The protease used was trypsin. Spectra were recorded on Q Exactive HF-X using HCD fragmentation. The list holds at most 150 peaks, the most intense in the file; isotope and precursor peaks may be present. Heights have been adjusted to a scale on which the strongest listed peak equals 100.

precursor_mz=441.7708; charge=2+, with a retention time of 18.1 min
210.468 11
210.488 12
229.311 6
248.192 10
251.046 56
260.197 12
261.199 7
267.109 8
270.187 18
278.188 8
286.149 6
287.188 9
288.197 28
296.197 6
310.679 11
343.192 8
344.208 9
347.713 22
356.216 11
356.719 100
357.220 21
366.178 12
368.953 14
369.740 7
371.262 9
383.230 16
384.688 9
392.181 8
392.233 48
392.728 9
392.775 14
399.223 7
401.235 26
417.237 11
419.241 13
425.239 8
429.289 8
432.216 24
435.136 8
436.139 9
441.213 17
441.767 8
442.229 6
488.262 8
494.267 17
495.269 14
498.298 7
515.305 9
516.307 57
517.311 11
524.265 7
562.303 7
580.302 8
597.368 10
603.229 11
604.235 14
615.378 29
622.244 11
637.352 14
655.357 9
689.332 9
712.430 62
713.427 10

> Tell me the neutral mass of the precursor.
The neutral mass is 881.527 Da, from (m/z − 1.00728) × 2.

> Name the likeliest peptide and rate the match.
  GIPVVEHK(+4.03), 99%

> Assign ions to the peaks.
270.187 y2-H2O, 288.197 y2, 296.197 internal PVV, 347.713 y6-H2O++, 356.719 y6++, 357.220 y6++ isotope, 366.178 internal VEH, 417.237 y3, 425.239 internal PVVE, 498.298 y4-H2O, 516.307 y4, 517.311 y4 isotope, 562.303 internal PVVEH, 597.368 y5-H2O, 615.378 y5, 712.430 y6, 713.427 y6 isotope

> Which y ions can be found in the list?
y2, y3, y4, y5 and y6.

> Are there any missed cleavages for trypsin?
No.

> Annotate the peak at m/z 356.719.
At m/z 356.719 the ion is y6++, which denotes the last 6 residues (PVVEHK), charge 2+.